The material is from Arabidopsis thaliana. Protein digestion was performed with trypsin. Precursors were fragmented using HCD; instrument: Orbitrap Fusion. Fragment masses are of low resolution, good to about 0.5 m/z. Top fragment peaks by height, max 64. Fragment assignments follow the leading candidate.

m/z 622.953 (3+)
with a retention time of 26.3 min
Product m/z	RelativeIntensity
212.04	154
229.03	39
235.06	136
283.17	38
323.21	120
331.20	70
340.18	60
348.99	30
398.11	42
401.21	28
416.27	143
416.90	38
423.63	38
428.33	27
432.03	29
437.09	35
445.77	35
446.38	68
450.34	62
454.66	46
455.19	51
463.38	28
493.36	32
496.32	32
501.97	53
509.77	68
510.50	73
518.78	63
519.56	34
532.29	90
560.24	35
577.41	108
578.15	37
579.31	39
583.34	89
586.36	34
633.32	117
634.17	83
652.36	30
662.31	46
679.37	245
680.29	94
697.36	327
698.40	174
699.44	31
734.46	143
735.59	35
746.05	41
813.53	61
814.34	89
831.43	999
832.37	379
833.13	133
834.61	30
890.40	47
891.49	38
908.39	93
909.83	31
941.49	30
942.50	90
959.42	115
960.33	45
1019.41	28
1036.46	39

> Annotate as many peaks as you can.
532.29 → y4
633.32 → y5
734.46 → y6
831.43 → y7
416.27 → y7(2+)
959.42 → y8
235.06 → b2
496.32 → b4
583.34 → b5
697.36 → b6
908.39 → b8
1036.46 → b9
518.78 → b9(2+)
401.21 → y3-NH3
814.34 → y7-NH3
941.49 → y8-H2O
942.50 → y8-NH3
331.20 → b3-H2O
679.37 → b6-H2O
890.40 → b8-H2O
698.40 → b6+i
735.59 → y6+i
832.37 → y7+i
960.33 → y8+i

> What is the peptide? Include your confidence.
* HPNFSNPNQPTTNNER (99%)

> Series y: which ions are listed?
y4, y5, y6, y7 and y8.

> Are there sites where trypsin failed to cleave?
Missed cleavages: none.